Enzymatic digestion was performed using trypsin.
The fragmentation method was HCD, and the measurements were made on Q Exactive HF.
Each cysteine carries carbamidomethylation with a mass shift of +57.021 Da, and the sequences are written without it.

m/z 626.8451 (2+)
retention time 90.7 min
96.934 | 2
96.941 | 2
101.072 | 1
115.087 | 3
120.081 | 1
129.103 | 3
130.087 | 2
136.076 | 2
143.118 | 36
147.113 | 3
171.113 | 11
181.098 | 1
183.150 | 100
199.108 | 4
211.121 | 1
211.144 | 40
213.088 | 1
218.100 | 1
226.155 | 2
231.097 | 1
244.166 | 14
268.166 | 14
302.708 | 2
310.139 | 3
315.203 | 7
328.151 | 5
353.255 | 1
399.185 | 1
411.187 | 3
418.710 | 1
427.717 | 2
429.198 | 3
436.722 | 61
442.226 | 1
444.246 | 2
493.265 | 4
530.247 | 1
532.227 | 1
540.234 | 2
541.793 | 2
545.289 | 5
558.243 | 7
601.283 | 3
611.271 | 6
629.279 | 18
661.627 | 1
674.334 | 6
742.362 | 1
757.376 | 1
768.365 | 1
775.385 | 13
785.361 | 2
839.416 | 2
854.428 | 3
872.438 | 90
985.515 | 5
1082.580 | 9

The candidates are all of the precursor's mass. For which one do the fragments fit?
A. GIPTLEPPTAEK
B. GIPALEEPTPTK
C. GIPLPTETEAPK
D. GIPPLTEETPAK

C, i.e. GIPLPTETEAPK.

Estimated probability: 0.99
Peaks accounted for: y1+ (147.113) | y2+ (244.166) | y3+ (315.203) | y4+ (444.246) | y5+ (545.289) | y6+ (674.334) | y7+ (775.385) | y8+ (872.438) | y8++ (436.722) | y9+ (985.515) | y9++ (493.265) | y10+ (1082.580) | y10++ (541.793) | b2+ (171.113) | b3+ (268.166) | y1-H2O+ (129.103) | y1-NH3+ (130.087) | y2-H2O+ (226.155) | y7-H2O+ (757.376) | y8-H2O+ (854.428) | y8-H2O++ (427.717) | a2+ (143.118) | internal PT-H2O (181.098) | internal IP-CO (183.150) | internal PT (199.108) | internal IP (211.144) | internal TE-H2O (213.088) | internal TE (231.097) | internal PTE-H2O (310.139) | internal PTE (328.151) | internal TEAP (399.185) | internal PTET (429.198) | internal PTETE (558.243) | internal PTETEA (629.279)